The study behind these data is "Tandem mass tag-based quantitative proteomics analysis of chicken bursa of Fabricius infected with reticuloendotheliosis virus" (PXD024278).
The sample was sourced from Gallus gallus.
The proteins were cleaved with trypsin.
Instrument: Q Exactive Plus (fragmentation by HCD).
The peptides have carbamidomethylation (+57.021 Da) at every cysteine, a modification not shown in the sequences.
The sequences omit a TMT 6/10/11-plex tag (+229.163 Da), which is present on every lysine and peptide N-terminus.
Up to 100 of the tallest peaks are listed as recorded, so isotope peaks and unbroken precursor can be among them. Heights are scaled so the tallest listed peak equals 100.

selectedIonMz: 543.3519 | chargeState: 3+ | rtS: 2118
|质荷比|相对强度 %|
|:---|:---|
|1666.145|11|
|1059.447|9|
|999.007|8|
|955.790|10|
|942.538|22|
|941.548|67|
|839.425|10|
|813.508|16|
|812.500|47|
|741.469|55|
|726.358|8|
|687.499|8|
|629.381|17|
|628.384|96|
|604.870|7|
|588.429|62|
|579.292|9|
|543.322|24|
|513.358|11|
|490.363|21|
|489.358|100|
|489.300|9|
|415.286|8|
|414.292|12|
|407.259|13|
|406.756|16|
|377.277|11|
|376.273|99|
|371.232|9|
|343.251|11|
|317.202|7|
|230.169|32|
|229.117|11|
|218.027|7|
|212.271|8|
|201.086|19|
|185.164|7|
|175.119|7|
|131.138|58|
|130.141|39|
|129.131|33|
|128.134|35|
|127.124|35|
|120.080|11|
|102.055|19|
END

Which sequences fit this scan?
LAVDLAEVVIK (0.99)

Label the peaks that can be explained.
immonium E 102.055, reporter ion 127.124, reporter ion 128.134, reporter ion 129.131, reporter ion 130.141, reporter ion 131.138, int AE 201.086, int DL 229.117, cleaved tag 230.169, b1 343.251, y1 376.273, y1 isotope 377.277, b2 414.292, y2 489.358, y2 isotope 490.363, b3 513.358, y3 588.429, b4 628.384, y4 687.499, b5 741.469, b6 812.500, b6 isotope 813.508, b7 941.548

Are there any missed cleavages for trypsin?
No, none.

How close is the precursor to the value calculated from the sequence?
theoretical_mz=543.3515; error=+0.8 ppm.

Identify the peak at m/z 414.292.
For m/z 414.292, the assignment is b2: the first 2 residues (LA), charge 1+.

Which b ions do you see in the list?
b1, b2, b3, b4, b5, b6 and b7.